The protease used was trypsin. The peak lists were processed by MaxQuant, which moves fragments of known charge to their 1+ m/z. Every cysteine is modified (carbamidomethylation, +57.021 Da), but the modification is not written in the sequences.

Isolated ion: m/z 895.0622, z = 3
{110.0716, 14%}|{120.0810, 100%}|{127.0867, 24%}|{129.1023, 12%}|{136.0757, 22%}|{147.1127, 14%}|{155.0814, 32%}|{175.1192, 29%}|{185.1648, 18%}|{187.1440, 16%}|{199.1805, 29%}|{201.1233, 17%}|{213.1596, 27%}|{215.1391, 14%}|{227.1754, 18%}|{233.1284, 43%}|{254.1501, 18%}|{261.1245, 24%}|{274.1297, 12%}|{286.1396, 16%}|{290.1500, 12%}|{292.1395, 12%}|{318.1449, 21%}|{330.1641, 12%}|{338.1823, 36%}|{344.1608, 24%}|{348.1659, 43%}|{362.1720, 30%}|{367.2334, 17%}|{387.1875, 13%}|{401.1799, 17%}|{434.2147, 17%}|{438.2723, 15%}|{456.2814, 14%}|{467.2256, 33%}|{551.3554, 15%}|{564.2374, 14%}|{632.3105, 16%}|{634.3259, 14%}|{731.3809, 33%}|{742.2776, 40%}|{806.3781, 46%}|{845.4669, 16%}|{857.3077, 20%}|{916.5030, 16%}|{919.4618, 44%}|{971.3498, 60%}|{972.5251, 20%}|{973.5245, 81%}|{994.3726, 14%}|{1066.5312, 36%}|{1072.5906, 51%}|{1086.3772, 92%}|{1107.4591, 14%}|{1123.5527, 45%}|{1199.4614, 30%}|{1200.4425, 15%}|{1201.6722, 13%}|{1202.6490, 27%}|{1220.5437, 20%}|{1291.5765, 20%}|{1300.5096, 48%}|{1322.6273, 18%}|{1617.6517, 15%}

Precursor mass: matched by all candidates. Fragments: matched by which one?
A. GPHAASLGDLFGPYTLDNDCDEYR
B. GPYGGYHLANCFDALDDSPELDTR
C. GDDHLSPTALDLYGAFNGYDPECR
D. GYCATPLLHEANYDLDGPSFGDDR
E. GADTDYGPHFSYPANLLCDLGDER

Choose A, GPHAASLGDLFGPYTLDNDCDEYR. The b and y ion matches total 19 for A, 3 for B, 1 for C, 2 for D and 2 for E.

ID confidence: very high, 99%
Labelled peaks: 175.12 is y(1)+ +R, 338.18 is y(2)+ +Y, 467.23 is y(3)+ +E, 742.28 is y(5)+ +CD, 857.31 is y(6)+ +D, 971.35 is y(7)+ +N, 1086.38 is y(8)+ +D, 1199.46 is y(9)+ +L, 1300.51 is y(10)+ +T, 1617.65 is y(13)+ +GPY, 155.08 is b(2)+ +GP, 292.14 is b(3)+ +H, 434.21 is b(5)+ +AA, 261.12 is b(6)++ +S, 634.33 is b(7)+ +L, 806.38 is b(9)+ +GD, 919.46 is b(10)+ +L, 1066.53 is b(11)+ +F, 1123.55 is b(12)+ +G, 564.24 is y(4)-H2O+, 274.13 is b(3)-H2O+, 127.09 is a(2)+, 187.14 is internal TL-CO, 201.12 is internal SL, 215.14 is internal TL, 286.14 is internal LGD, 318.14 is internal GPY, 330.16 is internal TLD, 344.16 is internal PYT-H2O, 362.17 is internal PYT, 110.07 is imm. H, 120.08 is imm. F, 136.08 is imm. Y